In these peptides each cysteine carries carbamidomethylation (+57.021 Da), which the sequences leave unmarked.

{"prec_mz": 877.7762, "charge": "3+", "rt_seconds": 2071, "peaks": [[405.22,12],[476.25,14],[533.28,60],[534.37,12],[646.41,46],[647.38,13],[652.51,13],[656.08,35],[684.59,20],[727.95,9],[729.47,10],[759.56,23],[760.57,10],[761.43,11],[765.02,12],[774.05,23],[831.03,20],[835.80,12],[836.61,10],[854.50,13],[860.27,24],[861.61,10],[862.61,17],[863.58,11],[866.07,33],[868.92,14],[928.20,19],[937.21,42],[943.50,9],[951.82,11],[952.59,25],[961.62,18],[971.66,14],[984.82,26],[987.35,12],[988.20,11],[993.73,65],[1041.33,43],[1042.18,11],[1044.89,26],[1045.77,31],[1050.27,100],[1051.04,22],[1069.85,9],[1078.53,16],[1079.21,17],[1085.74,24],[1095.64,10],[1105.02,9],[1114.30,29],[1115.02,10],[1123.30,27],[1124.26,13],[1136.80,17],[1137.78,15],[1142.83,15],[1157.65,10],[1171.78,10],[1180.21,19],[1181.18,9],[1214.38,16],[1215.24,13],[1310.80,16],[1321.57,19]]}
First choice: HDQPPWTVDTSGPGANVLILGAGGSGK, probability 0.99
PTMs: none; Theoretical neutral mass: 2630.3089 Da; Intensity explained: 59%; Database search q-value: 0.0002; Taxon: Mycobacterium tuberculosis; Neutral mass: 2630.307 Da; Stretches of unproven order: H1-W6, D9-T10, P13-A15, V17-L18, G24-K27
Fragment assignments:
y5 405.22
y6 476.25
y7 533.28
y7 isotope 534.37
y8 646.41
y8 isotope 647.38
y15²⁺ 656.08
y16²⁺ 684.59
y17²⁺ 727.95
y9 759.56
y9 isotope 760.57
b6 761.43
b15-H2O²⁺ 765.02
b15²⁺ 774.05
b16²⁺ 831.03
b7 862.61
b7 isotope 863.58
b18²⁺ 937.21
b8-H2O 943.50
b8 961.62
y11 971.66
b19²⁺ 993.73
b20-H2O²⁺ 1041.33
b20²⁺ 1050.27
b21²⁺ 1078.53
y12 1085.74
b22²⁺ 1114.30
b23²⁺ 1142.83
y15 1310.80
b12 1321.57

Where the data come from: The sample under study is from Mycobacterium tuberculosis variant bovis BCG. Proteolytic enzyme: trypsin. Instrument: LTQ Orbitrap Velos Pro. Fragment masses are of low resolution, good to about 0.5 m/z.